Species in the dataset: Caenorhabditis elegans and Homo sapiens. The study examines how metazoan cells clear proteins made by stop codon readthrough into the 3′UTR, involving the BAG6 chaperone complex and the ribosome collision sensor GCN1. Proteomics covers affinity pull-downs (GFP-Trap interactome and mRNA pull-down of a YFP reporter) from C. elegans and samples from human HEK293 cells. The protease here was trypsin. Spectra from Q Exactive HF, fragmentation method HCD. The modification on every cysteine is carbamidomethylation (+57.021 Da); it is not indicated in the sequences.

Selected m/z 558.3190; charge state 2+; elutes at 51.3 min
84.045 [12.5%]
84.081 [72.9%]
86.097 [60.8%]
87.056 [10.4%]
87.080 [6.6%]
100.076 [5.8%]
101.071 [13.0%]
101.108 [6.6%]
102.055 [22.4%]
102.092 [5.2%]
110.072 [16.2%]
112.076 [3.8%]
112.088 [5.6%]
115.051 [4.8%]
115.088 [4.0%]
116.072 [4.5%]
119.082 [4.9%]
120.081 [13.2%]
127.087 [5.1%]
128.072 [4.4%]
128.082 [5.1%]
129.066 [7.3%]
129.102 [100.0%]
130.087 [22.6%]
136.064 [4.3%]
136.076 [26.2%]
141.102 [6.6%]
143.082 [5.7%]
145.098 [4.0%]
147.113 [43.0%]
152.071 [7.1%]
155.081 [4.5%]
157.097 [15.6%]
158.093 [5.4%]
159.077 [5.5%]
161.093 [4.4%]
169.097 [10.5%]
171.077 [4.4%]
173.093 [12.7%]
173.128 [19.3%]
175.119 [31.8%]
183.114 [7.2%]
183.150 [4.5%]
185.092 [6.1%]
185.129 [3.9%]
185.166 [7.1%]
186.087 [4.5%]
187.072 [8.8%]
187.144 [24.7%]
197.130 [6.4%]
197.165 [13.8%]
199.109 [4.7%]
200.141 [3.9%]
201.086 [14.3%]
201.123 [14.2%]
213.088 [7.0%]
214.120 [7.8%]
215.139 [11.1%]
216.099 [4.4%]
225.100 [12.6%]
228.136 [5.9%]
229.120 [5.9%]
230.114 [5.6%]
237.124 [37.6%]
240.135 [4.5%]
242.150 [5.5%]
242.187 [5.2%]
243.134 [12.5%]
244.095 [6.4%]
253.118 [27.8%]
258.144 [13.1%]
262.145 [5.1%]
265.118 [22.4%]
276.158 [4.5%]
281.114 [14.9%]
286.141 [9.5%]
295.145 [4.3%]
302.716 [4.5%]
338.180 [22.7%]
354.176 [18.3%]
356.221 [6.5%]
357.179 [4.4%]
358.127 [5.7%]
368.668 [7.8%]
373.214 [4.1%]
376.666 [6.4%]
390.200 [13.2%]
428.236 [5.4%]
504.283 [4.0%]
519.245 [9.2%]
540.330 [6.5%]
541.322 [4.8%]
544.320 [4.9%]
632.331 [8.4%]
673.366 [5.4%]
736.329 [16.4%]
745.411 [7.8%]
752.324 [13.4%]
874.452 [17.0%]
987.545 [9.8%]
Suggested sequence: KIELLENEK
ID confidence: very strong, 99%
Error: +0.1 ppm
Share of listed intensity explained: 37%
Organism: Caenorhabditis elegans
Observed mass: 1114.623 Da
Order not shown by the fragments: none
Explained peaks:
147.113	y1
276.158	y2
390.200	y3
519.245	y4
632.331	y5
745.411	y6
373.214	y6++
874.452	y7
987.545	y8
242.187	b2
129.102	y1-H2O
130.087	y1-NH3
258.144	y2-H2O
101.108	a1
84.045	E-H2O immonium
84.081	K-NH3 immonium
86.097	L/I immonium
87.056	N immonium
102.055	E immonium